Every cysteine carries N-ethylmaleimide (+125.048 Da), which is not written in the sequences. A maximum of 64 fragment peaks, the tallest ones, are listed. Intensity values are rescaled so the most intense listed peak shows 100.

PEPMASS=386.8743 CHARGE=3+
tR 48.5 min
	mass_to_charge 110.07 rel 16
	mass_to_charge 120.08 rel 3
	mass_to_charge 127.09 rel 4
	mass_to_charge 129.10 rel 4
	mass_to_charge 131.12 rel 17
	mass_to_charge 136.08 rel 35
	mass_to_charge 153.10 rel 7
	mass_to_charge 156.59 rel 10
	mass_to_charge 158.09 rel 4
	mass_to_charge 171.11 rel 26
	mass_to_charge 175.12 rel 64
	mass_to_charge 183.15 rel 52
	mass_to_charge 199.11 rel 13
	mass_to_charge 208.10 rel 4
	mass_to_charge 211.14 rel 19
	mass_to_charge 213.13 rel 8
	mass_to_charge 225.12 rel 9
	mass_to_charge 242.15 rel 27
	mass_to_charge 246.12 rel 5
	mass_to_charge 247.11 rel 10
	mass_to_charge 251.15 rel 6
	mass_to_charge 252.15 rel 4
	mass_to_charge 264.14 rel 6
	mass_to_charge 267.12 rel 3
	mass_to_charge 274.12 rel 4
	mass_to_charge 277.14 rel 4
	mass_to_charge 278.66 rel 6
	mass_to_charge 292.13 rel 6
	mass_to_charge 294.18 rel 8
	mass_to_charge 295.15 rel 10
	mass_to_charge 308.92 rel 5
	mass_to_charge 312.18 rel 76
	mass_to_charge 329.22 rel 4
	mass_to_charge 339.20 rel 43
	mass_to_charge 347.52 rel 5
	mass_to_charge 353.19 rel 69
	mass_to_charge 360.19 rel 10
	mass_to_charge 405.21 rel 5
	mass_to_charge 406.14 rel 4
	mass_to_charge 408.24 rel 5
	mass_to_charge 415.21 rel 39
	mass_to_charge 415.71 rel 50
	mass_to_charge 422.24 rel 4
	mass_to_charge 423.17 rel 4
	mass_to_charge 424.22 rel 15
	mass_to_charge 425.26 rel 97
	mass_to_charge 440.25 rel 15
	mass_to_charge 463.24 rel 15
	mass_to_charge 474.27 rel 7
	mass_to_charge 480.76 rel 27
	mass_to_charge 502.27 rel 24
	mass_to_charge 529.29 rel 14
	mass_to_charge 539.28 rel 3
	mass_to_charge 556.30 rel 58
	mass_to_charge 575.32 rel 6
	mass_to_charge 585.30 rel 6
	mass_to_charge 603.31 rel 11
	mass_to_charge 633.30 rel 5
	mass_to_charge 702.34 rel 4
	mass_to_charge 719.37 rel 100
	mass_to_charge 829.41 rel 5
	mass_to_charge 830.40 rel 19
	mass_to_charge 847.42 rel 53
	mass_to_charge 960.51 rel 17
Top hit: TPLQYMLHR, very strong, 99%
Calculated monoisotopic mass: 1157.6015 Da
Error: -0.4 ppm
Matched intensity: 80%
Cleavages seen: 8 of 8
Precursor neutral mass: 1157.601 Da
Order not fixed by the main ion series: none
Annotated peaks:
- imm. H, 110.07
- imm. Y, 136.08
- y2 2+, 156.59
- y1-NH3, 158.09
- a2, 171.11
- y1, 175.12
- int. PL-CO, 183.15
- b2, 199.11
- int. PL, 211.14
- y3 2+, 213.13
- int. LQ, 242.15
- int. LH, 251.15
- int. QY-CO, 264.14
- y4 2+, 278.66
- int. QY, 292.13
- y2-NH3, 295.15
- y2, 312.18
- int. PLQ, 339.20
- y8 3+, 353.19
- y5 2+, 360.19
- int. LQY, 405.21
- y3-NH3, 408.24
- y6-NH3 2+, 415.71
- b4-H2O, 422.24
- int. QYM, 423.17
- y6 2+, 424.22
- y3, 425.26
- b4, 440.25
- y7 2+, 480.76
- int. PLQY, 502.27
- y8 2+, 529.29
- y4-NH3, 539.28
- y4, 556.30
- a5, 575.32
- b5-H2O, 585.30
- b5, 603.31
- int. PLQYM, 633.30
- y5-NH3, 702.34
- y5, 719.37
- y7, 960.51

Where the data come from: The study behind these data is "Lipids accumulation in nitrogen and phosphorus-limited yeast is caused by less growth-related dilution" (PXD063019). The study covers Yarrowia lipolytica and Rhodotorula toruloides. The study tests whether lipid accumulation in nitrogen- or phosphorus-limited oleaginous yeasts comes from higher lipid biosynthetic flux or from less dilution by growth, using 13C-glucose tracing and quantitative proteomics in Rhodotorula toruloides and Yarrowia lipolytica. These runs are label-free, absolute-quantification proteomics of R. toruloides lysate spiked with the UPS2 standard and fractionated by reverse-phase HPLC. Sample details: strain: IFO0880; material: cells; method: label-free data-dependent acquisition, Orbitrap Fusion Lumos. Enzymatic digestion was performed using trypsin. Spectra were acquired by HCD fragmentation.